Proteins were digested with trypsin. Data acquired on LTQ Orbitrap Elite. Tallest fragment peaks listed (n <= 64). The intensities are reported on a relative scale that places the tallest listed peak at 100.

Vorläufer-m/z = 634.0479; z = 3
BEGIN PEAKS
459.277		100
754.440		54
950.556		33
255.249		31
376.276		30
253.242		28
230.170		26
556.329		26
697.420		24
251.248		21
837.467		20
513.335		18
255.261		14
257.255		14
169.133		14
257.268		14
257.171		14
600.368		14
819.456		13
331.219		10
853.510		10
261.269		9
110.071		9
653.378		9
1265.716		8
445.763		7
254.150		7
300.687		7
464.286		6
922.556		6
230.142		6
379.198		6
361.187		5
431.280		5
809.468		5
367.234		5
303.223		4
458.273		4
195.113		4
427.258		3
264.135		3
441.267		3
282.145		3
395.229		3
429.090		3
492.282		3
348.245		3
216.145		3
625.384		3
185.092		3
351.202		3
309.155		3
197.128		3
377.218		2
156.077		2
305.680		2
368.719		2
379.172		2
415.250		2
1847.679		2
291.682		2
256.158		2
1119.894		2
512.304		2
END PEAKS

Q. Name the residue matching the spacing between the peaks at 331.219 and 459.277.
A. Between the peaks lies a gap of 128.058, matching glutamine (Q), for which the residue mass is 128.059.

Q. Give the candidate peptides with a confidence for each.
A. [TMT6plex]-TQPPPSLPVGPSHK[TMT6plex]
Estimated confidence: 90%

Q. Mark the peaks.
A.
- y1 +K[TMT6plex], 376.28
- y2 +H, 513.34
- y2 2+, 257.17
- y3 +S, 600.37
- y3 2+, 300.69
- y4 +P, 697.42
- y5 +G, 754.44
- y6 +V, 853.51
- y6 2+, 427.26
- b1 +[TMT6plex]-T, 331.22
- b2 +Q, 459.28
- b3 +P, 556.33
- b4 +P, 653.38
- b6 +PS, 837.47
- b7 +L, 950.56
- y3-H2O 2+, 291.68
- y5-H2O 2+, 368.72
- b2-H2O, 441.27
- b6-H2O, 819.46
- a1, 303.22
- a2, 431.28
- a4, 625.38
- a6, 809.47
- a7, 922.56
- internal-PV-CO, 169.13
- internal-PS, 185.09
- internal-PP, 195.11
- internal-PV, 197.13
- internal-PVG, 254.15
- internal-PPS-H2O, 264.14
- internal-PPS, 282.15
- internal-PVGP, 351.20
- internal-LPVG, 367.23
- internal-GPSH, 379.17
- internal-PPPS, 379.20
- internal-PPSL, 395.23
- internal-PPPSL, 492.28
- imm(H), 110.07
- cleaved tag, 230.17

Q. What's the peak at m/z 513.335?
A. m/z 513.335, ion y2, the last 2 residues (HK), charge 1+.

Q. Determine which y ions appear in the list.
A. y1, y2, y3, y4, y5 and y6.

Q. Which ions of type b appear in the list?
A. b1, b2, b3, b4, b6 and b7.